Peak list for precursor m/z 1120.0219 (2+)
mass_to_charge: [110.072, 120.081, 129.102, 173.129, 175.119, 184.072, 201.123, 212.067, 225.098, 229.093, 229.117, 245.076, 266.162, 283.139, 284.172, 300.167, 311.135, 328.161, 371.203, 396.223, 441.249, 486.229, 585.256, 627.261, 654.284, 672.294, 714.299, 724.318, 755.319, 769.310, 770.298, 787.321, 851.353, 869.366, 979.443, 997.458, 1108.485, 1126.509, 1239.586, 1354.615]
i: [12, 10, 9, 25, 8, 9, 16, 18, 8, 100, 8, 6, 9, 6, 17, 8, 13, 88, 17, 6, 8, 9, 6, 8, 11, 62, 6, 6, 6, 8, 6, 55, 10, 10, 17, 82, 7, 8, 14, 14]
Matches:
  NNVLDESLDLEPLN(+0.98)GEDSHK, 99%
Calculated mass: 2238.0288 Da
Precursor mass error: +0.2 ppm
Residues whose order the peaks leave open: D5-L8, P12-L13, G15-E16, H19-K20
Annotated peaks:
ion	m/z
y2	284.172
y3	371.203
y4	486.229
y6	672.294
y7	787.321
y9	997.458
y10	1126.509
y11	1239.586
y12	1354.615
b2	229.093
b3	328.161
b4	441.249
y1-H2O	129.102
y2-H2O	266.162
y6-H2O	654.284
y7-H2O	769.310
y7-NH3	770.298
y9-H2O	979.443
y10-H2O	1108.485
b2-NH3	212.067
b3-NH3	311.135
b7-NH3	755.319
a3	300.167
SL-CO internal	173.129
SL internal	201.123
SH internal	225.098
LD internal	229.117
DE internal	245.076
PLN(+0.98)GED internal	627.261
immonium H	110.072

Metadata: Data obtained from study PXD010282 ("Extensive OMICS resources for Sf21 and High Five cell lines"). Organisms in this study: Spodoptera frugiperda and Trichoplusia ni. Sample details: strain: Sf21; material: cells; extract: tryptic peptides, high pH reversed-phase prefractionated; method: MaxQuant Andromeda peak list, HCD FTMS. Peptides were generated by digestion with trypsin. Processing: isotope clusters collapsed and converted to charge 1; other peaks left as measured.